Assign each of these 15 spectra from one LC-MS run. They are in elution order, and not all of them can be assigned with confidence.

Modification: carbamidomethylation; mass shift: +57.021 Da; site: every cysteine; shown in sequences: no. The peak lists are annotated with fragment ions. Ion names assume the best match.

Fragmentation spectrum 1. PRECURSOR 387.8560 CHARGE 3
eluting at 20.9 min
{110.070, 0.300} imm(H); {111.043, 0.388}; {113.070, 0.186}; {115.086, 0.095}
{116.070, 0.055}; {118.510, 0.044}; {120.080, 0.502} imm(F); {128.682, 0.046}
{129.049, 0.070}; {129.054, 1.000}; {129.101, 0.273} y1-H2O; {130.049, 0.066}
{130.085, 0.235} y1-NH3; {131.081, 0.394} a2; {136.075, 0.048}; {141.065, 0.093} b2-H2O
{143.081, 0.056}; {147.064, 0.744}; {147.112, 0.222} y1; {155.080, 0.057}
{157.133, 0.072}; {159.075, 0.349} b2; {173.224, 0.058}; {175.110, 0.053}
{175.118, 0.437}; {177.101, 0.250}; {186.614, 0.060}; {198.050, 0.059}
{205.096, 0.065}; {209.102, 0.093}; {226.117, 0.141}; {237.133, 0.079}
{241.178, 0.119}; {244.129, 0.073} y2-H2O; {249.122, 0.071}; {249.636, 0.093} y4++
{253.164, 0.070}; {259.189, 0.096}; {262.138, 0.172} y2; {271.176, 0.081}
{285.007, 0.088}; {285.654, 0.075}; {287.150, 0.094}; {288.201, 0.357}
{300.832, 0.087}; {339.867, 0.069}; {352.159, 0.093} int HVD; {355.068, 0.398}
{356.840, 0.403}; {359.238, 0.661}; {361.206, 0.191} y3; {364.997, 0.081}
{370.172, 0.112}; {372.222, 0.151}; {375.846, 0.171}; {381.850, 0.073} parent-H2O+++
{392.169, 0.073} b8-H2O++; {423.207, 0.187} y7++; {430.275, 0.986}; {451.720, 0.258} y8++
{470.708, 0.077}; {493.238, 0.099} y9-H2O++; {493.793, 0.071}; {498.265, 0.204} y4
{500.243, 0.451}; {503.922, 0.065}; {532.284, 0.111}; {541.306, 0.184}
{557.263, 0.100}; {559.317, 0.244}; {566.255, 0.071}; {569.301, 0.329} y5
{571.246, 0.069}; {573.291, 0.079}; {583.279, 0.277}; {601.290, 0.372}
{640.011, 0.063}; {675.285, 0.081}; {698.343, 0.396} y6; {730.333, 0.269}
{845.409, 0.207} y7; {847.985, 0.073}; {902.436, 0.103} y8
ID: GTTGFEAHVDK
Est. probability: 0.99
Close rivals: none
Formula: C50H76N14O18
Matched intensity: 31%
Backbone bonds with an ion: 9 of 10
From protein: Glutamate decarboxylase 2 (GAD2, Q05329)
Location: 463-473
Likely co-fragmented peptide: LRDDTEAAIR/3 at m/z 387.21, with y1 (175.118), y2 (288.201), y3 (359.238), y4 (430.275), b4 (500.243), y5 (559.317), b5 (601.290), b6 (730.333)

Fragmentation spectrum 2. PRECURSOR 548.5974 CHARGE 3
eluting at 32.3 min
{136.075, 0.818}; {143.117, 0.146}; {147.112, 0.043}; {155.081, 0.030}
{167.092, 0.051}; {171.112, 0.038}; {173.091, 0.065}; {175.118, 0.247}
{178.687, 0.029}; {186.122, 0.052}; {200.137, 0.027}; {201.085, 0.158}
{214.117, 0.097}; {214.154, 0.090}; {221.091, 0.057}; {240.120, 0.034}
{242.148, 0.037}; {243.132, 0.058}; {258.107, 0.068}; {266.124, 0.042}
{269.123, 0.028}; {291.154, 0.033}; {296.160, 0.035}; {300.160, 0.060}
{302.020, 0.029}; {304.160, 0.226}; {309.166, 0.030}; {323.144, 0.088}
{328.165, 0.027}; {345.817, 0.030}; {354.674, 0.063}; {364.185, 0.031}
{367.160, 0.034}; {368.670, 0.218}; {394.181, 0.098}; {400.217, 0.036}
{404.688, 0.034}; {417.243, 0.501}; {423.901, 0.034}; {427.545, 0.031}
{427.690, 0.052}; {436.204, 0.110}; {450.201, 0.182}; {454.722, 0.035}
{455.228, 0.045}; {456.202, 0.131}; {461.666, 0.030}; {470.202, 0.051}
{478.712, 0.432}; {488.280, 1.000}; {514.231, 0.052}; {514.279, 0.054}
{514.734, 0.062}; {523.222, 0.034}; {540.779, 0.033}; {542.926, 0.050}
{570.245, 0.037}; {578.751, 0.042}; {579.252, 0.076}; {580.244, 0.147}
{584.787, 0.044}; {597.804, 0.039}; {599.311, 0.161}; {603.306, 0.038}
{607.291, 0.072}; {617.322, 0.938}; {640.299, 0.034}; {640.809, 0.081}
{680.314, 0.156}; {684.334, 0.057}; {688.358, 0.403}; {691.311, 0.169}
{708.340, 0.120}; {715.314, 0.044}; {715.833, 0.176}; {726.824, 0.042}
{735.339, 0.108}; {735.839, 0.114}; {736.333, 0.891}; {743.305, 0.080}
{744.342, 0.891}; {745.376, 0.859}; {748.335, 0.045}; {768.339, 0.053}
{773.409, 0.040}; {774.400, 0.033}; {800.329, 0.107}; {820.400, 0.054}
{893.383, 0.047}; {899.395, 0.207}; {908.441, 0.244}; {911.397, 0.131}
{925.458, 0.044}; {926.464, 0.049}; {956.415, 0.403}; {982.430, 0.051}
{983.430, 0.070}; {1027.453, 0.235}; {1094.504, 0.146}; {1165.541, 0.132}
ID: no confident match

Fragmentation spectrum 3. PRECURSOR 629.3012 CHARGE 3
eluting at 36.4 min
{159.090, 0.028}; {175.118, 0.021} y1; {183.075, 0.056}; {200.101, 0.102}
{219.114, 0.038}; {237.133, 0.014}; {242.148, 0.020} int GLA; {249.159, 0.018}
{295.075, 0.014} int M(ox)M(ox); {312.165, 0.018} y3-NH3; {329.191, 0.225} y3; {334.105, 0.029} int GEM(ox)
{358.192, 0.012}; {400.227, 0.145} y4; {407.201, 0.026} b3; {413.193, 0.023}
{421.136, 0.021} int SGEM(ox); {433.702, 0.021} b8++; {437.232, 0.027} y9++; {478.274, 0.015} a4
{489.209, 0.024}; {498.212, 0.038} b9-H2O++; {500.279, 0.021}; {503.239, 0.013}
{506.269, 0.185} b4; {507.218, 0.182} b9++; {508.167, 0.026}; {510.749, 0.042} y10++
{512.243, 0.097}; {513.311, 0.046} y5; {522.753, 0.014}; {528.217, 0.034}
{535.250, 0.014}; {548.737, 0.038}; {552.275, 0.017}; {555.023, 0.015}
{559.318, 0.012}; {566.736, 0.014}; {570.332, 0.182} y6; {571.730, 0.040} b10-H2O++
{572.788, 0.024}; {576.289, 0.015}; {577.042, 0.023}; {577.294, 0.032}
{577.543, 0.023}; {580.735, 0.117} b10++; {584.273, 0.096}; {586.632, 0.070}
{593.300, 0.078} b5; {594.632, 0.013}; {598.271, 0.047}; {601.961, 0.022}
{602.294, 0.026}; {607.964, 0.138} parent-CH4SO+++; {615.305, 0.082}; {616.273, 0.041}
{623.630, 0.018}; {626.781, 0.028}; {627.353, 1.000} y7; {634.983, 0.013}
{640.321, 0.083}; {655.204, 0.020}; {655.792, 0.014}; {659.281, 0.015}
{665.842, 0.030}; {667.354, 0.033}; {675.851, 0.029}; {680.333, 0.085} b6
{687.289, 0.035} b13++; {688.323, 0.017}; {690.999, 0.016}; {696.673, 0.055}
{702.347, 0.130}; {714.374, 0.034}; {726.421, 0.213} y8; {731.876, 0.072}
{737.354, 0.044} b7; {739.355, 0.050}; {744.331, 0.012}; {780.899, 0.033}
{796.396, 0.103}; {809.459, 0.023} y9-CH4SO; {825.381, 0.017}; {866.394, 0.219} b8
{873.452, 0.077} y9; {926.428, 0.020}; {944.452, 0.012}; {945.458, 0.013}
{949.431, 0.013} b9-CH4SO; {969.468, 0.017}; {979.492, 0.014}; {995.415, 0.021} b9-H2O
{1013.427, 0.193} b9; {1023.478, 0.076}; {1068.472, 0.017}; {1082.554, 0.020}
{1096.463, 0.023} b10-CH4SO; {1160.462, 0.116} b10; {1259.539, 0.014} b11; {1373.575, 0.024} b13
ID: RSYVSSGEM(ox)M(ox)VGGLAPGR
Est. probability: 0.99
Close rivals: none
Formula: C77H128N24O27S2
Matched intensity: 63%
Backbone bonds with an ion: 14 of 17
From protein: Glial fibrillary acidic protein (GFAP, P14136)
Location: 12-29

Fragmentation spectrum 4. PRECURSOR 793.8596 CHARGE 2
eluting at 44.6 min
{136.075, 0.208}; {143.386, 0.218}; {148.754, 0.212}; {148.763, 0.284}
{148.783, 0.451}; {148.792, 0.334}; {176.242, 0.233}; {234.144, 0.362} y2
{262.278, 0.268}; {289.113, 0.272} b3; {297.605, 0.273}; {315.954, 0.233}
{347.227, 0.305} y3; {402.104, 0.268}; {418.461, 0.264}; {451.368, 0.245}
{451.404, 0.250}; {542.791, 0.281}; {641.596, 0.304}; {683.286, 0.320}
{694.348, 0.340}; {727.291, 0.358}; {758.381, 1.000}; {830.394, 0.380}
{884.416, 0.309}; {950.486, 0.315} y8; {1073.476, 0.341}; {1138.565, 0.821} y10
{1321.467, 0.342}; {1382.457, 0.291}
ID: SNSCSTFNNDILSK
Est. probability: 0.90
Close rivals: none
Formula: C64H103N19O26S
Matched intensity: 21%
Backbone bonds with an ion: 5 of 13
From protein: Nuclear receptor coactivator 7 (NCOA7, Q8NI08)
Location: 914-927

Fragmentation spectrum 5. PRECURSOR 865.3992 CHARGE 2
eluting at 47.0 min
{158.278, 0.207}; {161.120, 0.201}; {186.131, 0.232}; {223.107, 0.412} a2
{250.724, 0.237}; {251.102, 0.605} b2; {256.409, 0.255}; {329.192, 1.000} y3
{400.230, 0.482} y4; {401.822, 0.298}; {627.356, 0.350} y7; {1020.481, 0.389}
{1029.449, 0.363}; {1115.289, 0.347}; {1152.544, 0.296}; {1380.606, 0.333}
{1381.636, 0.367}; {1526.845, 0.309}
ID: SYVSSGEM(ox)M(ox)VGGLAPGR
Est. probability: 0.90
Close rivals: none
Formula: C71H116N20O26S2
Matched intensity: 43%
Backbone bonds with an ion: 4 of 16
From protein: Glial fibrillary acidic protein (GFAP, P14136)
Location: 13-29

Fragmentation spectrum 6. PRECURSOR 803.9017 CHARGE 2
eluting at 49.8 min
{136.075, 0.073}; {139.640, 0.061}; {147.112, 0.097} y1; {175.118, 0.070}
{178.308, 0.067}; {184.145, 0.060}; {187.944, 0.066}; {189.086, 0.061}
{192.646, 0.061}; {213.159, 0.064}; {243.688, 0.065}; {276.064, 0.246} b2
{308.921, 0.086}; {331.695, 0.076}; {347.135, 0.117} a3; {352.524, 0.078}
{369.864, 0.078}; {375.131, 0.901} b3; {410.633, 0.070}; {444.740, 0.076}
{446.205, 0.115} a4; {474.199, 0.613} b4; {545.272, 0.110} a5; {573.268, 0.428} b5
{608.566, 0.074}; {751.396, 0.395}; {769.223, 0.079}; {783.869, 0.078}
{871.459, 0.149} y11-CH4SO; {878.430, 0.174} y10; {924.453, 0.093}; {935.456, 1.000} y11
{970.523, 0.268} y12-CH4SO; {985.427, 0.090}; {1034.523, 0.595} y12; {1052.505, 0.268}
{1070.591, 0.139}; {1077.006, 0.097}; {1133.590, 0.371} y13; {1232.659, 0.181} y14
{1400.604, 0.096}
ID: CDVVVVGGGISGM(ox)AAAK
Est. probability: 0.90
Close rivals: none
Formula: C66H115N19O23S2
Matched intensity: 68%
Backbone bonds with an ion: 7 of 16
From protein: Amine oxidase [flavin-containing] B (MAOB, P27338)
Location: 5-21

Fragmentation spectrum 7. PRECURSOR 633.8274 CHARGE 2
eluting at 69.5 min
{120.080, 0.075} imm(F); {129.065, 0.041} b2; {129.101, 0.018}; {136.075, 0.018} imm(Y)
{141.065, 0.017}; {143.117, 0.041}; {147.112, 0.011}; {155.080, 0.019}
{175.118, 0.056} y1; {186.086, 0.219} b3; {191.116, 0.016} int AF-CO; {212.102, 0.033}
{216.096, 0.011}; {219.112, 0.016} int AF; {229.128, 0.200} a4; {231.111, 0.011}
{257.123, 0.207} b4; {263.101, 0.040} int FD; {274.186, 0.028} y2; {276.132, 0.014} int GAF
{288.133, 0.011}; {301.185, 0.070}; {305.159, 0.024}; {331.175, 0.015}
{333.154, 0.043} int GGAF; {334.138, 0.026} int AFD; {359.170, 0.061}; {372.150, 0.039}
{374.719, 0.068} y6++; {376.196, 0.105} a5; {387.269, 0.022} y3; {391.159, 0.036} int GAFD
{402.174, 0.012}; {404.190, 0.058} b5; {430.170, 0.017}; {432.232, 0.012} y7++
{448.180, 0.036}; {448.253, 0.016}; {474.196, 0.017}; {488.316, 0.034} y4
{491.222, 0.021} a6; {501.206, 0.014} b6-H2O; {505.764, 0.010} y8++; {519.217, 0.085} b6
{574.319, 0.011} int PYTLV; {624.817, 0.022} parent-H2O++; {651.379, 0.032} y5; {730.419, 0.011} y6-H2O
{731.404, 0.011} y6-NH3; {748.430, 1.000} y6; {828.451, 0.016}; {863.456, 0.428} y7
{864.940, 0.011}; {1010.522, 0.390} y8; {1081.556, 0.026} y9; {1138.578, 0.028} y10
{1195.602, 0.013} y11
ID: AGGAFDPYTLVR
Est. probability: 0.99
Close rivals: none
Formula: C58H87N15O17
Matched intensity: 87%
Backbone bonds with an ion: 11 of 11
From protein: Synaptogyrin-1 (SYNGR1, O43759)
Location: 11-22

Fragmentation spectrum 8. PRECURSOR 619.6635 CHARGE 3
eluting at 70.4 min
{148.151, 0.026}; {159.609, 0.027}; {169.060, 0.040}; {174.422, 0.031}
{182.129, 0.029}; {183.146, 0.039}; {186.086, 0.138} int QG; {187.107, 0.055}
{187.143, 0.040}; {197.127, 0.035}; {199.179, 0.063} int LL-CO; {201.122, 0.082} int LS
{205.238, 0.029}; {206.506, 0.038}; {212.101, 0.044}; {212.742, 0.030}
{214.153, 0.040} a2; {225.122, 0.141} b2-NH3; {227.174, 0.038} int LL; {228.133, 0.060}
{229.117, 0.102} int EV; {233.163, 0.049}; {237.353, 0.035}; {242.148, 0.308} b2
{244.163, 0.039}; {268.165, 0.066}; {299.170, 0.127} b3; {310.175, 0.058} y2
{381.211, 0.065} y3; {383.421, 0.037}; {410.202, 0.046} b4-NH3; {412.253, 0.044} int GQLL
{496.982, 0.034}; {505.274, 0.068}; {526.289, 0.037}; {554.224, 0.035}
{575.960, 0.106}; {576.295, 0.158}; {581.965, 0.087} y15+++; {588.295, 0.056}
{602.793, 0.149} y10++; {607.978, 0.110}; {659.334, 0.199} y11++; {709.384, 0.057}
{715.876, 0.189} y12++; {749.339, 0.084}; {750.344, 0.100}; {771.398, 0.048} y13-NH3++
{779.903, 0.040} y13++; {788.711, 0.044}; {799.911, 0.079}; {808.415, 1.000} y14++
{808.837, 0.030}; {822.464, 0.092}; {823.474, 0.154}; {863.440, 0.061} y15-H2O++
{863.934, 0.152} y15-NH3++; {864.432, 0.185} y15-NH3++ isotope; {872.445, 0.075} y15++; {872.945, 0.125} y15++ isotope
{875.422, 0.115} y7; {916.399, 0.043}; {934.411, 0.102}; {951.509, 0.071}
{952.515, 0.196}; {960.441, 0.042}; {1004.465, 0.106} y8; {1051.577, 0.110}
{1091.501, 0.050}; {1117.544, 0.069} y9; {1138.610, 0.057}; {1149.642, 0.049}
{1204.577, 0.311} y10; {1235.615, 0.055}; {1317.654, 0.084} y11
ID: LQGQLLSIEHEVEAYK
Est. probability: 0.99
Close rivals: none
Formula: C83H133N21O27
Matched intensity: 61%
Backbone bonds with an ion: 11 of 15
From protein: Dynamin-3 (DNM3, Q9UQ16)
Location: 300-315

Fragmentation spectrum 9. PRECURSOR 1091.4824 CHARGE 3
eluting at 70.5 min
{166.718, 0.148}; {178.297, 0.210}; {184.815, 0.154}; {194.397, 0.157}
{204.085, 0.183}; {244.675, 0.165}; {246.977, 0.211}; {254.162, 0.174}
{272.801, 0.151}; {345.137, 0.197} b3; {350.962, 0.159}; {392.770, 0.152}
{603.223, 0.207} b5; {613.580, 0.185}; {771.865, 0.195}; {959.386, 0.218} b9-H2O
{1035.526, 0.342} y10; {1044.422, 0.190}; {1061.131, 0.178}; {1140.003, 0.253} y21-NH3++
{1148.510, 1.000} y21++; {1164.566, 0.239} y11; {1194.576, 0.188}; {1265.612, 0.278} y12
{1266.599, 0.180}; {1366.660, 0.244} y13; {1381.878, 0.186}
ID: DQTEESSSLPTESQEEETTENSTLESLSGK
Est. probability: 0.60
Close rivals: something unlisted (0.40)

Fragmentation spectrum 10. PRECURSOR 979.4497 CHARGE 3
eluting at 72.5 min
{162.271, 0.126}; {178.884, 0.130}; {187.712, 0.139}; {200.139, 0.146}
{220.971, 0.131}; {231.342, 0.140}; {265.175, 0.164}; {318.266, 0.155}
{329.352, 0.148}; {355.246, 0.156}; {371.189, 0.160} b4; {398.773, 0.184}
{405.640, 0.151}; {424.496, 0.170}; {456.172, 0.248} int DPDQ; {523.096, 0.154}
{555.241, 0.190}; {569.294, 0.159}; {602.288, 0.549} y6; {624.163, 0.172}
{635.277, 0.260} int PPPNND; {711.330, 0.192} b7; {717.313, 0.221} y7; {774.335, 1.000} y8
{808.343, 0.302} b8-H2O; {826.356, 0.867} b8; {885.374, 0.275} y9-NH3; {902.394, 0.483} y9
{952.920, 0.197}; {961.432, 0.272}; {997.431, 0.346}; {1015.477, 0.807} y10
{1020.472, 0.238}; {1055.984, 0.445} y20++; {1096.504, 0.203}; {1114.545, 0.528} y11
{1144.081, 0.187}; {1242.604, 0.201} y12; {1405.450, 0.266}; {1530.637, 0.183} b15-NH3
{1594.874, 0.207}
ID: VGVDPDQDPPPNNDSFQVLQGDGPDSAR
Est. probability: 0.90
Close rivals: none
Formula: C123H186N36O48
Matched intensity: 60%
Backbone bonds with an ion: 10 of 27
From protein: Sodium/hydrogen exchanger 7 (SLC9A7, Q96T83)
Location: 559-586

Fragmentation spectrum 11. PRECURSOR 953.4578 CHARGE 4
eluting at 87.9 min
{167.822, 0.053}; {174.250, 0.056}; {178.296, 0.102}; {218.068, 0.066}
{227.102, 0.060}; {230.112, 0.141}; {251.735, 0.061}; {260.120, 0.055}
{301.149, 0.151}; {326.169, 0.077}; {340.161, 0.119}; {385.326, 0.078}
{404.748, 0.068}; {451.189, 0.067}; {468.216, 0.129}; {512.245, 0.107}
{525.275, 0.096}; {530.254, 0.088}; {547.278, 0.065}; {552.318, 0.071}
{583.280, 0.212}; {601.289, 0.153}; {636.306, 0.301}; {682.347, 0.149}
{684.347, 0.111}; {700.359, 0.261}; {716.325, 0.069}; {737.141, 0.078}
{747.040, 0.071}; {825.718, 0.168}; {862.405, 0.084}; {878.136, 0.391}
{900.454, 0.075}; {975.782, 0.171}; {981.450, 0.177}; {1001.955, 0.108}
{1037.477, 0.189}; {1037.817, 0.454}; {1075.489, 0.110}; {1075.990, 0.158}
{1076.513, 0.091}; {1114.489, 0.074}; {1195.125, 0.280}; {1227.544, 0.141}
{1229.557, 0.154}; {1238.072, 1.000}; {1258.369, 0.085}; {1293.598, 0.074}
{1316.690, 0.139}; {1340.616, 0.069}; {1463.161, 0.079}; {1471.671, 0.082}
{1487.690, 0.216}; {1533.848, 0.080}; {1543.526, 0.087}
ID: none found

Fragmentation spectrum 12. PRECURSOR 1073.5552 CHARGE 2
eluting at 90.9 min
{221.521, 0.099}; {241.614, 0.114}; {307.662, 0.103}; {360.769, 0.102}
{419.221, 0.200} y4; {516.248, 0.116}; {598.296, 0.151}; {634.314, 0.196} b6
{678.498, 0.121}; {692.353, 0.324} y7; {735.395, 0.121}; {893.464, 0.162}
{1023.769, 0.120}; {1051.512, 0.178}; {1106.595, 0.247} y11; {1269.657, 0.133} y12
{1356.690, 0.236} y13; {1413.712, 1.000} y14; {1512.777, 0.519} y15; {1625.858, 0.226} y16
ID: TSNFALVGSYTLSLSSVGNTK
Est. probability: 0.90
Close rivals: none
Formula: C94H152N24O33
Matched intensity: 69%
Backbone bonds with an ion: 8 of 20
From protein: Anillin (ANLN, Q9NQW6)
Location: 936-956

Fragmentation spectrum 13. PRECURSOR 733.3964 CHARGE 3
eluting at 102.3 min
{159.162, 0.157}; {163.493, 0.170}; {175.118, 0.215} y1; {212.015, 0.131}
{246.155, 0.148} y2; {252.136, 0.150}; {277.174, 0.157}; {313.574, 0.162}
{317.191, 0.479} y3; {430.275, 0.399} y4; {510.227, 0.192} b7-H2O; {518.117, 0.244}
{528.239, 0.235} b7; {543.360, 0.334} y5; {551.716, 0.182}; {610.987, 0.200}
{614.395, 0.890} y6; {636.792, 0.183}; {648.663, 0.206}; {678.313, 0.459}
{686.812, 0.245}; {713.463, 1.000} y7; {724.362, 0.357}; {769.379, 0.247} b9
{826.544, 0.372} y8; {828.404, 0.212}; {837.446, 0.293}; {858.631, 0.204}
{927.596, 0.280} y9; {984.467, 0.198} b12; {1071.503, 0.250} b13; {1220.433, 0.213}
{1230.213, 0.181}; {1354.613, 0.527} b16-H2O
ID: AGEGGGVIQGSASEATLVALLAAR
Est. probability: 0.99
Close rivals: none
Formula: C93H160N28O33
Matched intensity: 58%
Backbone bonds with an ion: 13 of 23
From protein: Aromatic-L-amino-acid decarboxylase (DDC, P20711)
Location: 137-160

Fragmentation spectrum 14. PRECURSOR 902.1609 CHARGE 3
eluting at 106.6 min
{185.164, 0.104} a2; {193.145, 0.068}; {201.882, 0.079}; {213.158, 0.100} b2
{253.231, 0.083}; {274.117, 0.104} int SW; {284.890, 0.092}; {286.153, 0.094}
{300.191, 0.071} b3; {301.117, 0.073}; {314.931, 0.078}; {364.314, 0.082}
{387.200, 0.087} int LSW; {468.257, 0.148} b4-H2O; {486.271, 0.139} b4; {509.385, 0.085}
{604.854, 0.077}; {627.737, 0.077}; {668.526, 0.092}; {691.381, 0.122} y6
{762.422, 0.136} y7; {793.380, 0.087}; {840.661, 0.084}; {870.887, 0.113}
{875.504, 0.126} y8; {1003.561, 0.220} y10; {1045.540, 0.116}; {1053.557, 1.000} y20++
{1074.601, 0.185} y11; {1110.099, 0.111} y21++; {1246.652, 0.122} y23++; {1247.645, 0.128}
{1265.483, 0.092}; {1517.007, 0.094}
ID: VLSWIPSNNHQLQLAGALAIANFAR
Est. probability: 0.90
Close rivals: none
Formula: C123H194N36O33
Matched intensity: 62%
Backbone bonds with an ion: 9 of 24
From protein: Rap1 GTPase-GDP dissociation stimulator 1 (RAP1GDS1, P52306)
Location: 321-345

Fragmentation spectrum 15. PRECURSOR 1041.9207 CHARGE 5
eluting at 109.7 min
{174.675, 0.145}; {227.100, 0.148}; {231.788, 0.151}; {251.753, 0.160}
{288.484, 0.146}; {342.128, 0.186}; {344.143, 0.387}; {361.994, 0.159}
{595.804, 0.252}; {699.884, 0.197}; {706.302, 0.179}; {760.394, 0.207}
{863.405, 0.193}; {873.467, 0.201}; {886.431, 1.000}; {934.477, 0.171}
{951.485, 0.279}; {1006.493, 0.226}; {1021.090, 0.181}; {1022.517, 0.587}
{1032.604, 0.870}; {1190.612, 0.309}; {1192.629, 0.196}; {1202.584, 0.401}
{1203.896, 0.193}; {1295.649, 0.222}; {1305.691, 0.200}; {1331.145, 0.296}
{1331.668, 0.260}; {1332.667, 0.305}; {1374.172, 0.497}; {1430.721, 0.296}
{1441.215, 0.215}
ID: not identified

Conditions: The sample derives from Homo sapiens. Exploratory study of the proteome of neuromelanin granules and the surrounding substantia nigra tissue, isolated by laser microdissection from post-mortem brains of dementia with Lewy bodies cases and healthy controls. Global label-free data-dependent proteomics was validated by targeted parallel reaction monitoring. Enzyme: trypsin. Recorded with HCD fragmentation (instrument: Orbitrap Fusion Lumos).